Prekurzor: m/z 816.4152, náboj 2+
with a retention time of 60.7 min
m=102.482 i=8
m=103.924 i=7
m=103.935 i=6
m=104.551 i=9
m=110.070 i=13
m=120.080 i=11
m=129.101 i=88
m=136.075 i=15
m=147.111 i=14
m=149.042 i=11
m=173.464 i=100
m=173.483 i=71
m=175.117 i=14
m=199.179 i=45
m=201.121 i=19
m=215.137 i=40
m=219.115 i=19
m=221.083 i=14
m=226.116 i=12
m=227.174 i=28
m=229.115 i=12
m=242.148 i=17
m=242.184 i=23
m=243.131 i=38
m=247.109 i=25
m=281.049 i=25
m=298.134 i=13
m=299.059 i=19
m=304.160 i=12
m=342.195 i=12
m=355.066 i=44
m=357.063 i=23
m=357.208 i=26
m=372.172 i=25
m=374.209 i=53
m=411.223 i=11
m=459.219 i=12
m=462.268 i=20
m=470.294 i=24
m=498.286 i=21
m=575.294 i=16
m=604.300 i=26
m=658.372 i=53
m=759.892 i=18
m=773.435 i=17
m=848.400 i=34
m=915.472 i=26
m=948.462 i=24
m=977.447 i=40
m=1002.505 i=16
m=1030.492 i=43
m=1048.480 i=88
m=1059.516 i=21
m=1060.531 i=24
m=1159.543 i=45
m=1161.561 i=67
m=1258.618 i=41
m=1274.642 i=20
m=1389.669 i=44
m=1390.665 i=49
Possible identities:
- LIM[Oxidation]VEDGAEPEALTK (confidence 99%)
Mods: oxidation on M3
Elemental formula: C70H118N16O26S
Calculated monoisotopic mass: 1630.8124 Da
Error: +2.1 ppm
Bonds covered: 7 of 14
Observed mass: 1630.816 Da
Marked peaks: y1-H2O 129.101, y1 147.111, a2 199.179, b2 227.174, b3 374.209, int PEAL 411.223, y6 658.372, y9 915.472, y10 1030.492, y11 1159.543, y12 1258.618
Probable second peptide in the scan: IKDLLAEGDVDSLSR (2+, m/z 815.94): y1 175.117, b2 242.184, b3 357.208, b4 470.294, y8 848.400, y9 977.447, y10 1048.480, y11 1161.561, y12 1274.642, y13 1389.669

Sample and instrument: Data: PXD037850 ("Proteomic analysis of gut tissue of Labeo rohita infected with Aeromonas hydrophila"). The sample material stems from Labeo rohita. The sample: material: intestine tissue; treatment: vehicle (PBS injection); time: 48 hours post infection. Protease used: trypsin. Data were collected with HCD fragmentation on Orbitrap Fusion.